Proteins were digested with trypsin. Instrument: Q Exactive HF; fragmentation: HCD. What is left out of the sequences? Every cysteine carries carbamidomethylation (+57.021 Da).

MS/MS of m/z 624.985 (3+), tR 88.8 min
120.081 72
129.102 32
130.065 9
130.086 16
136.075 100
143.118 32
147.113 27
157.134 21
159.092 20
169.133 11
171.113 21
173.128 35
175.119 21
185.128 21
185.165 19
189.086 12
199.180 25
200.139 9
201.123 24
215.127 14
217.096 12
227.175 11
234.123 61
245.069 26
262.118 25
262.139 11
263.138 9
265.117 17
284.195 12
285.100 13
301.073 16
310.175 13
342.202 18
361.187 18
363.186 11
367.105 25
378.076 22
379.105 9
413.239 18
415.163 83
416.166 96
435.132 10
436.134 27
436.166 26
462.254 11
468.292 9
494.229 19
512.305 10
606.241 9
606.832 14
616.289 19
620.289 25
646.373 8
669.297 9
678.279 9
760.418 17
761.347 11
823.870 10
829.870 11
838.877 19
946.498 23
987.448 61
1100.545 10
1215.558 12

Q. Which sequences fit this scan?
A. NFVAILDLPEGEHQYK (very strong)

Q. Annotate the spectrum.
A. imm(F) at 120.081, y1-H2O at 129.102, y1-NH3 at 130.086, imm(Y) at 136.075, y1 at 147.113, a2 at 234.123, b2 at 262.118, VAI internal at 284.195, y2 at 310.175, ILD internal at 342.202, b3 at 361.187, AILD internal at 413.239, y8++ at 494.229, PEGEHQ internal at 678.279, y8 at 987.448, y10 at 1215.558

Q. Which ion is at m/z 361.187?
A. The ion observed at m/z 361.187 is b3. It represents the first 3 residues (NFV), charge 1+.

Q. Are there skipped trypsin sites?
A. Zero missed sites.